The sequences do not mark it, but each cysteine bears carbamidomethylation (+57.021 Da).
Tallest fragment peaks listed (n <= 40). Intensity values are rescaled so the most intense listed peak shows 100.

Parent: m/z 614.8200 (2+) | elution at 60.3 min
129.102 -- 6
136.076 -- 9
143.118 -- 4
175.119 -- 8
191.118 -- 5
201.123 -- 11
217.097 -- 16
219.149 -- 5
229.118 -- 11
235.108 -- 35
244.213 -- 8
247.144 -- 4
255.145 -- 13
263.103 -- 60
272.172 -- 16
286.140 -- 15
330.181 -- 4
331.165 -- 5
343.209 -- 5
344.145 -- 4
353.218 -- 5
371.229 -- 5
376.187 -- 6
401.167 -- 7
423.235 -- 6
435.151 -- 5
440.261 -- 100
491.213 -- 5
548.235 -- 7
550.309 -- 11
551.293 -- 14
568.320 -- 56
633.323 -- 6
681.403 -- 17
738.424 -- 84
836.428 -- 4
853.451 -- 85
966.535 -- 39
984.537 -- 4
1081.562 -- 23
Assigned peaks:
m/z 175.12: y1 +R
m/z 272.17: y2 +P
m/z 343.21: y3 +A
m/z 440.26: y4 +P
m/z 568.32: y5 +Q
m/z 681.40: y6 +I
m/z 738.42: y7 +G
m/z 853.45: y8 +D
m/z 966.54: y9 +L
m/z 1081.56: y10 +D
m/z 263.10: b2 +FD
m/z 376.19: b3 +L
m/z 491.21: b4 +D
m/z 548.24: b5 +G
m/z 255.15: y2-NH3
m/z 423.24: y4-NH3
m/z 551.29: y5-NH3
m/z 836.43: y8-NH3
m/z 235.11: a2
m/z 201.12: int DL-CO
m/z 229.12: int DL
m/z 286.14: int LDG
m/z 344.15: int DLD
m/z 401.17: int DLDG
Ranking:
- FDLDGIQPAPR (prob. 99%)
Modifications: none | Elemental formula: C55H85N15O17 | Error: +0.5 ppm | Cleavages seen: 10 of 10 | Protein: Endoplasmic reticulum chaperone BIP (EHI_199590, C4M770) | Location: 481-491 | Protein's organism: Entamoeba histolytica | Observed mass: 1227.625 Da | Stretches of unproven order: none

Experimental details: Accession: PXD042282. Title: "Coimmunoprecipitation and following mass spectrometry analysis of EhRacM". The sample is from Entamoeba histolytica HM-1:IMSS. Sample details: strain: HM-1:IMSS; material: trophozoites; genotype: HA-EhRacM overexpression; treatment: DSP crosslinking; medium: BIS medium; extract: anti-HA co-immunoprecipitation eluate. Enzyme used for proteolysis: trypsin. Acquisition was done on Orbitrap Fusion Lumos.